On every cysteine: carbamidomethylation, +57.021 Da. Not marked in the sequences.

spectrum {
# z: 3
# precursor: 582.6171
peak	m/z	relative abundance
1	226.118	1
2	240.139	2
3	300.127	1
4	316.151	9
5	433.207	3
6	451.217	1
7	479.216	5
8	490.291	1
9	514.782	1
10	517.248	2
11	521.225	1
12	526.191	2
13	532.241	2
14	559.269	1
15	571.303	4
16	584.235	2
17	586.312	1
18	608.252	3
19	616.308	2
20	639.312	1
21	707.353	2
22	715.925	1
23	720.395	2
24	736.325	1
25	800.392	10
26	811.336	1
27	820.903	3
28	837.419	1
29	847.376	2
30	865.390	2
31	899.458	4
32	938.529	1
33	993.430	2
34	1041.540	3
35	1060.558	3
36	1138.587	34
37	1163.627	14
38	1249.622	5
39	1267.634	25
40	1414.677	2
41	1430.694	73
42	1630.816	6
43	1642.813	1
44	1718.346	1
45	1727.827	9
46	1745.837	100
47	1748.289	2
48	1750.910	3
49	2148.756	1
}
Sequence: DK(lac)YEPAAVSEHGDKK
Confidence: strong
Elemental formula: C75H116N20O28
Calculated mass: 1744.8268 Da
Bonds covered: 9 of 14
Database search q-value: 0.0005
Protein: Sodium/potassium-transporting ATPase subunit alpha-1 (Atp1a1, Q8VDN2)
Taxon: Mus musculus
Interpreted peaks:
y7+ 800.392
y8+ 899.458
y10+ 1041.540
y11+ 1138.587
y12+ 1267.634
y13+ 1430.694
y14+ 1630.816
b2+ 316.151
b3+ 479.216
b4+ 608.252
b7+ 847.376
b9++ 517.248
b13++ 736.325
y12-H2O+ 1249.622
a3+ 451.217
parent+ 1745.837

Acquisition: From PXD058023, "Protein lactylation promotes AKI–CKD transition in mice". The sample was taken from Mus musculus. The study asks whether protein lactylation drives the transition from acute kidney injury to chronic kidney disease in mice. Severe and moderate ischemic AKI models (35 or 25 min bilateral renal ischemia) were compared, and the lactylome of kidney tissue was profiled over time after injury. Sample details: material: kidney. The protease used was trypsin. The peptides were measured on timsTOF Pro. Fragment m/z values are singly charged equivalents where a charge could be assigned, and as recorded otherwise.